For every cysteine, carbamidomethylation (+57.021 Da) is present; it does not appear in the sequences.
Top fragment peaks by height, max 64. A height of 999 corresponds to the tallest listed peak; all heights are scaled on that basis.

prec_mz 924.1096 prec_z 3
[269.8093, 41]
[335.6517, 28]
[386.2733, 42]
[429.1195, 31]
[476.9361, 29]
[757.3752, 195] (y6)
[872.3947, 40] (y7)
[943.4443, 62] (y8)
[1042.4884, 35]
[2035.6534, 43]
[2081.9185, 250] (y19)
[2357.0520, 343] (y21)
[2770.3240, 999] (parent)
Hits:
* KTAIFQGGEDRHGEMAVADMIHNSR [about even]

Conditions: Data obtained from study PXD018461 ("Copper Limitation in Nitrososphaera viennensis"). organism=Nitrososphaera viennensis EN76. Recorded for this sample: strain: EN76; material: cells; treatment: copper limitation (TETA chelator); time: 13 days; extract: TRIzol protein extract. The digestion used trypsin. Tandem mass spectra were obtained on Q Exactive Plus. These are deconvoluted peaks, so an ion of higher charge, the precursor included, can appear at its 1+ m/z.